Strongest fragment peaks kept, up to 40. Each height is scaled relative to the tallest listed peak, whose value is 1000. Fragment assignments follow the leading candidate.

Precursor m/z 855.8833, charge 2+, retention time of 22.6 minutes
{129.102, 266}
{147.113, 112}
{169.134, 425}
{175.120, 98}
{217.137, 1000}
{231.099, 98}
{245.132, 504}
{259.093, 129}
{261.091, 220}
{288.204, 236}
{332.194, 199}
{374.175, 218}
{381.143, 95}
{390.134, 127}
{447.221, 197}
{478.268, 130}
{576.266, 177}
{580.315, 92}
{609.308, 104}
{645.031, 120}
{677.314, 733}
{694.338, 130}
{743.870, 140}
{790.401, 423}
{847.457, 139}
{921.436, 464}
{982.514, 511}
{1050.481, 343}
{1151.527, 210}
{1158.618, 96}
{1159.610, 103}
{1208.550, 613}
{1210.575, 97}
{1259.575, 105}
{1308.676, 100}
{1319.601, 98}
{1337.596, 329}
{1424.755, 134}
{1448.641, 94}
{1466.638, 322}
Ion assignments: 129.102 -> y1-H2O; 147.113 -> y1; 217.137 -> a2; 231.099 -> internal TE; 245.132 -> b2; 259.093 -> internal EE; 261.091 -> internal ME; 332.194 -> y3; 374.175 -> b3; 390.134 -> internal MEE; 447.221 -> y4; 576.266 -> y5; 677.314 -> y6; 790.401 -> y7; 921.436 -> y8; 1050.481 -> y9; 1151.527 -> y10; 1208.550 -> y11; 1337.596 -> y12; 1466.638 -> y13
Top hit: IMEEGTEMITEDGQK
How sure: confident
Close rivals: n/a
Mods: none
Formula: C69H115N17O29S2
Theoretical neutral mass: 1709.7488 Da
Error: +1.9 ppm
Share of listed intensity explained: 69%
Bonds covered: 12 of 14
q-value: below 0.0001
Order taken from the database: I1-M2, G13-Q14

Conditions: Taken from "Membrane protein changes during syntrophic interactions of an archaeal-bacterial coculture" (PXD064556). Organisms in this study: Nitratidesulfovibrio vulgaris str. Hildenborough and Methanococcus maripaludis S2. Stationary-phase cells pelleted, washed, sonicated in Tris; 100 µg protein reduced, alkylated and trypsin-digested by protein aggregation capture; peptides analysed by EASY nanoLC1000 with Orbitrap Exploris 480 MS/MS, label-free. Conditions of this sample: treatment: monoculture; material: whole cells; medium: CCMA medium, anaerobic, 37 °C; time: stationary phase. The proteins underwent trypsin digestion. Instrument = Orbitrap Exploris 480; fragmentation = HCD.